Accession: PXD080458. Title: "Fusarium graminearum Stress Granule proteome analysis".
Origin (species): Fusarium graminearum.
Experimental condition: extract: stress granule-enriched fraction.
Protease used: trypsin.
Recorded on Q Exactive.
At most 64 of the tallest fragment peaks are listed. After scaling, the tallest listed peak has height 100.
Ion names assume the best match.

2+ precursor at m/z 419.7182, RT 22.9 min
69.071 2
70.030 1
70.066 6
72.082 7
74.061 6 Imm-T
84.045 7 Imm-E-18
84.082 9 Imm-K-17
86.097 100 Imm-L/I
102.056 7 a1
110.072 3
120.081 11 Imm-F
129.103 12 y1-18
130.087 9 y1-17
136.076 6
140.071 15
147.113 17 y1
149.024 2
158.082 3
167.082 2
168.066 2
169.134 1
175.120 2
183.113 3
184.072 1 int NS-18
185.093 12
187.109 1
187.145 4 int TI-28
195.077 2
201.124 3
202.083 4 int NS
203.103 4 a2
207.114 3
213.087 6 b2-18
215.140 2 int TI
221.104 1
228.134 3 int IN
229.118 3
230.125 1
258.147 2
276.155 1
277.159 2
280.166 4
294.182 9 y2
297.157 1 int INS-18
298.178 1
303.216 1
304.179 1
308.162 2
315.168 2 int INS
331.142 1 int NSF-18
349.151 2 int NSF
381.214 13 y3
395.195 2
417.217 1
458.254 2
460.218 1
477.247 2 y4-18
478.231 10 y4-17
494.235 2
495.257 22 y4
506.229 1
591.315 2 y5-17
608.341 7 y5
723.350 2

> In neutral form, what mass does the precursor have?
Evaluating 2 × (m/z − 1.00728) gives 837.422 Da.

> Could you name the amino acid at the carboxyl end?
Lysine, written K.

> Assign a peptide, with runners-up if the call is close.
ETINSFK
Estimated probability: 99%
Could also be: none in contention

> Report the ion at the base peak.
The peak at m/z 86.097 belongs to Imm-L/I, i.e. the immonium ion of leucine or isoleucine.

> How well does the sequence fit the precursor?
Calculated m/z 419.7189 implies an error of -1.7 ppm.

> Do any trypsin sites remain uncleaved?
None.

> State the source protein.
ATP synthase subunit beta (FUG_LOCUS72795, A0A2H3GBT1, Gibberella zeae), residues 469 to 475.